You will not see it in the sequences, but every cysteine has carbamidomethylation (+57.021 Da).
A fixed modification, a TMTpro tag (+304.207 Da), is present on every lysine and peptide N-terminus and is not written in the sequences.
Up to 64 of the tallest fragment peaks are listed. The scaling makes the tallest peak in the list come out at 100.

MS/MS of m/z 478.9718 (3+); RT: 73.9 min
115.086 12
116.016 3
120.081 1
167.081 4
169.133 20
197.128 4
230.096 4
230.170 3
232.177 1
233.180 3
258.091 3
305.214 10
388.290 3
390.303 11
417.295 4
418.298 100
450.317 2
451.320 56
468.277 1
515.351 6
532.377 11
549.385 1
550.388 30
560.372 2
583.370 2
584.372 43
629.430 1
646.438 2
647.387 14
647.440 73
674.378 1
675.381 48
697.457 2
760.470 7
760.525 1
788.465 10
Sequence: LPCLPVK (0.99)
PTMs: only the fixed ones
Share of listed intensity explained: 82%
Protein: Phosphatase and actin regulator 1 (Phactr1, P62024)
Position in protein: 229-235
Precursor neutral mass: 1433.894 Da
Assigned peaks: internal PV-28 169.133 | internal PV 197.128 | internal PC-28 230.096 | internal PC 258.091 | intact tag 305.214 | a1 390.303 | b1 418.298 | y1 451.320 | b2 515.351 | y2-18 532.377 | y2 550.388 | y3-18 629.430 | a3 647.387 | y3 647.440 | b3 675.381 | a4 760.470 | y4 760.525 | b4 788.465

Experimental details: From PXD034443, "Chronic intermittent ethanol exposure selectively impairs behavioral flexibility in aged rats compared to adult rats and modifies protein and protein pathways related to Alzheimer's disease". The specimen is from Rattus norvegicus. Experimental condition: material: hippocampus; time: aged (70 weeks old at start); tmt mix: ethanol gavage and water gavage rats; fraction: 20. Protease for the digest: trypsin. Mass spectrometer used: Q Exactive HF.